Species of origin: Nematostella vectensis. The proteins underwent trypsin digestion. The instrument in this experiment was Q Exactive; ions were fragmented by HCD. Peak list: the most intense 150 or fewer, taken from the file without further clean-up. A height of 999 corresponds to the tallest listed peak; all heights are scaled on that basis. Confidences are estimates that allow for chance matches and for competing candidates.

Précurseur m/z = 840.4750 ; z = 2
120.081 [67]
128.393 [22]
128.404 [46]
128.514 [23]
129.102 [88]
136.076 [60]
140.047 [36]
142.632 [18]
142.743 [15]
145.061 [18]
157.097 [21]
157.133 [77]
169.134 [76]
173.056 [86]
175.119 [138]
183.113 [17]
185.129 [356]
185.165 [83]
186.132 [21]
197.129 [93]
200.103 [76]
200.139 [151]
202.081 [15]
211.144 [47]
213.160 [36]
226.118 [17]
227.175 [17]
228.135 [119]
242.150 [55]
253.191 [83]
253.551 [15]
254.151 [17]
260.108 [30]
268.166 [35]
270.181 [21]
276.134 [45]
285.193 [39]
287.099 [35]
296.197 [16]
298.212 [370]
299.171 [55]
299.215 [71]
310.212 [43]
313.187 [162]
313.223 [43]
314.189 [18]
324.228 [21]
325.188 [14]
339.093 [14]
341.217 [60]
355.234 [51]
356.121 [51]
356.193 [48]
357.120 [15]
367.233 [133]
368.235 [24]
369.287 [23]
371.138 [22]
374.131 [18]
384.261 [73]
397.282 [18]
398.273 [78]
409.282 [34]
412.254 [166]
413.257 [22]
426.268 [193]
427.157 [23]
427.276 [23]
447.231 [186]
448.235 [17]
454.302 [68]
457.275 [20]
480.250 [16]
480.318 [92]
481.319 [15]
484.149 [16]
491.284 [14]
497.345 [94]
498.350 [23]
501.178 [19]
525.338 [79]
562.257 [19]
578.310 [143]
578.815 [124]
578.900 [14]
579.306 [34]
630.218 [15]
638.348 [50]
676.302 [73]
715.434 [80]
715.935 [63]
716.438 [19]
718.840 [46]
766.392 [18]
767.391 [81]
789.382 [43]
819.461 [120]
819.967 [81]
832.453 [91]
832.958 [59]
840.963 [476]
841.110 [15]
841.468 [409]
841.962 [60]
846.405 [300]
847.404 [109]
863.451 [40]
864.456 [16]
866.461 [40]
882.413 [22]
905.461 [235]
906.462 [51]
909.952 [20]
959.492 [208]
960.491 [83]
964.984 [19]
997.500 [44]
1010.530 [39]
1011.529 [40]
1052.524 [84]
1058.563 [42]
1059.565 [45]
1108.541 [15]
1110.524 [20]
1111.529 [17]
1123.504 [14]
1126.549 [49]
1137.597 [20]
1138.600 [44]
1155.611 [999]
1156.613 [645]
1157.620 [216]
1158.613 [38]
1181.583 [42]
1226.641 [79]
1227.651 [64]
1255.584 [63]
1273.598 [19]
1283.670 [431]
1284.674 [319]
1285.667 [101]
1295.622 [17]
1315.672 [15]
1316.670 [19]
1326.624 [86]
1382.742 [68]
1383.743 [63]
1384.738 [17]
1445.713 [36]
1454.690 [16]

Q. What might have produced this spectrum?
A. ALLVGAPVIGLNDSGGAR
Confidence in the match: 0.99

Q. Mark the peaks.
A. {"129.102": "VG-CO internal", "145.061": "SG internal", "157.097": "VG internal", "157.133": "a2", "169.134": "PV-CO internal", "175.119": "y1", "185.129": "b2", "185.165": "LV-CO internal", "186.132": "b2 isotope", "197.129": "PV internal", "200.139": "LN-CO internal", "202.081": "SGG internal", "213.160": "LV internal", "226.118": "GAP internal", "227.175": "LL internal", "228.135": "LN internal", "268.166": "APV internal", "270.181": "LVG internal", "298.212": "b3", "299.215": "b3 isotope", "310.212": "PVI internal", "325.188": "VGAP internal", "341.217": "LVGA internal", "367.233": "PVIG internal", "368.235": "PVIG internal isotope", "369.287": "a4", "374.131": "NDSG internal", "397.282": "b4", "447.231": "y5", "448.235": "y5 isotope", "454.302": "b5", "480.250": "y10(2+)", "480.318": "PVIGL internal", "481.319": "PVIGL internal isotope", "497.345": "a6", "498.350": "a6 isotope", "525.338": "b6", "562.257": "y6", "578.310": "y12(2+)", "578.815": "y12(2+) isotope", "676.302": "y7", "789.382": "y8", "846.405": "y9", "847.404": "y9 isotope", "959.492": "y10", "960.491": "y10 isotope", "1058.563": "y11", "1059.565": "y11 isotope", "1137.597": "y12-H2O", "1155.611": "y12", "1156.613": "y12 isotope", "1157.620": "y12 2nd isotope", "1226.641": "y13", "1227.651": "y13 isotope", "1283.670": "y14", "1284.674": "y14 isotope", "1285.667": "y14 2nd isotope", "1382.742": "y15", "1383.743": "y15 isotope", "1384.738": "y15 2nd isotope"}

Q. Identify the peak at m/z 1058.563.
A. The ion y11 gives the peak at m/z 1058.563; it corresponds to the last 11 residues (VIGLNDSGGAR), charge 1+.

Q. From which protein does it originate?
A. Propionyl-CoA carboxylase beta chain, mitochondrial (NEMVEDRAFT_v1g188859, A7SED5), residues 156 to 173.

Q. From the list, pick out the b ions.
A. b2, b3, b4, b5 and b6.

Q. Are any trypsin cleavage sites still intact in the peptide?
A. Missed sites: 0.